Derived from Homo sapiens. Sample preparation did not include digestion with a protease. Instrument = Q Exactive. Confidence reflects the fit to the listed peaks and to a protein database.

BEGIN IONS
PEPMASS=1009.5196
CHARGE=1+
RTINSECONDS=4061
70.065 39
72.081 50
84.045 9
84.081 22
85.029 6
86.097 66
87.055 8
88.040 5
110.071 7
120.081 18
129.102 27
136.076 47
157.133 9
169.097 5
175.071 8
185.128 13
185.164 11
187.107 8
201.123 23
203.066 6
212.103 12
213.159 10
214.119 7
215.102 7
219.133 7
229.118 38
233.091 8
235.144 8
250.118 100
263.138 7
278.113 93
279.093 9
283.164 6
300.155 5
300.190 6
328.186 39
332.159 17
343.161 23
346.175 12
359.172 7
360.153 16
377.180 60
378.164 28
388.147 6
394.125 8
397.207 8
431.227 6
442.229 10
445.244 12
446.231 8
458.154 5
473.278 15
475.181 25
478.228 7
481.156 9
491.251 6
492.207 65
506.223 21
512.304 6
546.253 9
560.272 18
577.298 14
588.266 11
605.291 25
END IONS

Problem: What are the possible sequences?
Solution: NYVDLVSSL
Confidence: 99%

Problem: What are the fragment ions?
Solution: 250.118 -> a2+ | 278.113 -> b2+ | 86.097 -> immonium L/I | 492.207 -> b4+ | 377.180 -> b3+ | 72.081 -> immonium V | 136.076 -> immonium Y | 328.186 -> VDL internal | 229.118 -> DL internal | 378.164 -> YVD internal | 605.291 -> b5+ | 475.181 -> b4-NH3+ | 201.123 -> y2-H2O+ | 577.298 -> a5+ | 185.164 -> LV-CO internal | 588.266 -> b5-NH3+ | 213.159 -> LV internal | 175.071 -> SS internal | 235.144 -> YV-CO internal | 187.107 -> VS internal | 87.055 -> a1+ | 215.102 -> VD internal | 219.133 -> y2+ | 263.138 -> YV internal | 491.251 -> YVDL internal | 300.190 -> LVS internal | 169.097 -> VS-H2O internal | 88.040 -> immonium D